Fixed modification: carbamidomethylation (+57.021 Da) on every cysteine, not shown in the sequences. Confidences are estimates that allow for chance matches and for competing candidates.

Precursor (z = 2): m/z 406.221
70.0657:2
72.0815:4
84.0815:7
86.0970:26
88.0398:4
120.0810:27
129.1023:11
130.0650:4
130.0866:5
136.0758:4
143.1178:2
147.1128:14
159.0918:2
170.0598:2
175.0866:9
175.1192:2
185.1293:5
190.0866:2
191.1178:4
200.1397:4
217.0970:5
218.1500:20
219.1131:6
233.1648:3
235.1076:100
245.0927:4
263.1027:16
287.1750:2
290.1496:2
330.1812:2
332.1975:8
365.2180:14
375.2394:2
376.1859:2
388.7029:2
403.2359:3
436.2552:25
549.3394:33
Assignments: 147.1128 y(1) +K, 218.1500 y(2) +A, 365.2180 y(3) +F, 436.2552 y(4) +A, 549.3394 y(5) +L, 263.1027 b(2) +DF, 376.1859 b(3) +L, 129.1023 y(1)-H2O, 130.0866 y(1)-NH3, 200.1397 y(2)-H2O, 245.0927 b(2)-H2O, 88.0398 a(1), 235.1076 a(2), 185.1293 int LA, 191.1178 int AF-CO, 219.1131 int AF, 290.1496 int AFA, 332.1975 int FLA, 403.2359 int LAFA, 84.0815 immonium K-NH3, 86.0970 immonium L/I, 120.0810 immonium F
Interpretation: DFLAFAK
Chance of being right: 0.98
PTMs: none | Chemical formula: C40H58N8O10 | Calculated mass: 810.4276 Da | Bond coverage: 5 of 6 | Neutral mass: 810.427 Da | Residues the ladder does not order: D1-F2

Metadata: The digest was prepared with trypsin.